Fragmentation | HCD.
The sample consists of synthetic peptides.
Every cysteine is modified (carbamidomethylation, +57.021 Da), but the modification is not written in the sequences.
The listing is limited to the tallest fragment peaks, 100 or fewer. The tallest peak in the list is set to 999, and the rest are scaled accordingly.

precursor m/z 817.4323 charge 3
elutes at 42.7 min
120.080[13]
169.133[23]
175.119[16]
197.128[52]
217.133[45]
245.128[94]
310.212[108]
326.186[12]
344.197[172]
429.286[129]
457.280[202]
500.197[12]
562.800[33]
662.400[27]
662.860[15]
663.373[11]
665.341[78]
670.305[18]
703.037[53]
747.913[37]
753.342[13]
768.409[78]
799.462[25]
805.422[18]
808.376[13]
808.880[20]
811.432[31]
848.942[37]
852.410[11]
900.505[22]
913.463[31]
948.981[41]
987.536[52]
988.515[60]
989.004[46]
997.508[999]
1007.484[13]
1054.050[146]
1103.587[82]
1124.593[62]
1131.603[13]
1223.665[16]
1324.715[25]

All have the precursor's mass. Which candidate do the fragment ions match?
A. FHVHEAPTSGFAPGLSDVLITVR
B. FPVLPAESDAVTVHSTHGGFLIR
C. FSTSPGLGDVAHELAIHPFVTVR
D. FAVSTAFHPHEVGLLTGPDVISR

FPVLPAESDAVTVHSTHGGFLIR, option B.

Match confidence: 0.99
Ions assigned: 120.080: immonium F, 169.133: int(PV-CO), 175.119: y(1), 197.128: int(PV), 217.133: a(2), 245.128: b(2), 310.212: int(PVL), 326.186: b(3)-H2O, 344.197: b(3), 429.286: a(4), 457.280: b(4), 500.197: int(PAESD), 562.800: y(10)(2+), 662.400: y(6), 662.860: y(12)(2+), 703.037: y(20)(3+), 747.913: y(14)(2+), 768.409: y(22)(3+), 799.462: y(7), 805.422: y(15)(2+), 811.432: prec-H2O(3+), 848.942: y(16)(2+), 900.505: y(8), 913.463: y(17)(2+), 948.981: y(18)(2+), 987.536: y(9), 989.004: y(19)-NH3(2+), 997.508: y(19)(2+), 1054.050: y(20)(2+), 1103.587: y(21)(2+), 1124.593: y(10), 1223.665: y(11), 1324.715: y(12)